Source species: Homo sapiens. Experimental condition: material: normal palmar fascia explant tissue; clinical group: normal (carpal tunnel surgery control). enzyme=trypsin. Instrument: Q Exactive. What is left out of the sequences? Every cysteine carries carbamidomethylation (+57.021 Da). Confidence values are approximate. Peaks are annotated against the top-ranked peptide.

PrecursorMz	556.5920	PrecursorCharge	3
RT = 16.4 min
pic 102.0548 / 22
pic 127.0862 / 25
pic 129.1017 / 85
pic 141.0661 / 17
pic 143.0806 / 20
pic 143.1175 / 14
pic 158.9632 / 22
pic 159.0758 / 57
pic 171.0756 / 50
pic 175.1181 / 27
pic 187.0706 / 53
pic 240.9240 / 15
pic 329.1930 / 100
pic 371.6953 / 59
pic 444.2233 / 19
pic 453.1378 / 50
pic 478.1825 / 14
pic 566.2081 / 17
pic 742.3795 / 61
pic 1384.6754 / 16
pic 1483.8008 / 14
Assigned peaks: immonium E 102.0548, int. P[Oxidation]G-CO 143.0806, a2 159.0758, int. P[Oxidation]G 171.0756, y1 175.1181, b2 187.0706, y3 329.1930, y7^2 371.6953, y4 444.2233, y7 742.3795
First choice: GEP[Oxidation]GGP[Oxidation]GADGVP[Oxidation]GKDGPR (0.35) or another sequence or form (0.65)